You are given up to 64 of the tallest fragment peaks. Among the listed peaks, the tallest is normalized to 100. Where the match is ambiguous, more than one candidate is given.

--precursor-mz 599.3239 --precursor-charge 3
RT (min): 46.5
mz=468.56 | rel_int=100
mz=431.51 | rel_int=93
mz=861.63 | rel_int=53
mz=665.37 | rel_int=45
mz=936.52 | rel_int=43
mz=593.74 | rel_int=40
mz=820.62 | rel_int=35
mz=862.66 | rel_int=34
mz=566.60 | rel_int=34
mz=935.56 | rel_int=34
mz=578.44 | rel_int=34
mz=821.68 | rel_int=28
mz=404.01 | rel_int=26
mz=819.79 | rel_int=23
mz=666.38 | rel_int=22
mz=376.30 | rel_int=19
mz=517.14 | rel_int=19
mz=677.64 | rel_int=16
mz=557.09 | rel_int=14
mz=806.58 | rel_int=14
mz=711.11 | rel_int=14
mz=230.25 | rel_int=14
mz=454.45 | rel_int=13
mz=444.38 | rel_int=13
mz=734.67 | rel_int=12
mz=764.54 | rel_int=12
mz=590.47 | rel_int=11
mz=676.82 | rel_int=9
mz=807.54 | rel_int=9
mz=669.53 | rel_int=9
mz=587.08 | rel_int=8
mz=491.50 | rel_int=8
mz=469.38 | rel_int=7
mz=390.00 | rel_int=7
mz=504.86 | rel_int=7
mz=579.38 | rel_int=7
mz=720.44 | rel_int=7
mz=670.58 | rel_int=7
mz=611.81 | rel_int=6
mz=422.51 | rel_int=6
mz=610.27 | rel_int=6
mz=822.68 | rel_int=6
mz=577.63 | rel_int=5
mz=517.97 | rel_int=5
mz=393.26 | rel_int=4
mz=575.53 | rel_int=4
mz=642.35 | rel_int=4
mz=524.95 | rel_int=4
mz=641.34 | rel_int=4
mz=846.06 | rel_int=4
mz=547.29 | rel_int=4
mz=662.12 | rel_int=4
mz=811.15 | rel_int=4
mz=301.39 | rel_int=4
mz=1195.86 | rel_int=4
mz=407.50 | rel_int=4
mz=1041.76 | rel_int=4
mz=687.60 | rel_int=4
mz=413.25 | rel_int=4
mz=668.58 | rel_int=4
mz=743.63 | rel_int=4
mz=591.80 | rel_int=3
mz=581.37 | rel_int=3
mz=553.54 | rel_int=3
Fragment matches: [(376.30, "y1"), (491.50, "y2"), (578.44, "y3"), (665.37, "y4"), (764.54, "y5"), (861.63, "y6"), (431.51, "y6++"), (669.53, "b3"), (806.58, "b4"), (404.01, "b4++"), (935.56, "b5"), (468.56, "b5++"), (517.14, "b6++"), (566.60, "b7++"), (711.11, "b10++"), (593.74, "parent-H2O+++"), (579.38, "y3 isotope"), (666.38, "y4 isotope"), (807.54, "b4 isotope"), (862.66, "y6 isotope")]
Plausible peptides:
- (+229.16)-LYYHEPVSSDK(+229.16), probability 0.99
Mods: a TMT 6/10/11-plex tag on the N-terminus and a TMT 6/10/11-plex tag on K11 | Calculated monoisotopic mass: 1794.9558 Da | Explained intensity: 62% | Bonds covered: 8 of 10 | Species: Mus musculus | Measured neutral mass: 1794.950 Da | Cleavage: one end was not made by the enzyme

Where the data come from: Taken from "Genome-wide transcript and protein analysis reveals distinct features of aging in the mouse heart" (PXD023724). Organism(s): Mus musculus. Sample conditions: strain: Diversity Outbred; material: heart; mixed in run: 10 mice of ages 6, 12 and 18 months, both sexes. The protease used was trypsin. Spectra from Orbitrap Fusion, fragmentation method CID. MS2 resolution: low (0.5 m/z tolerance).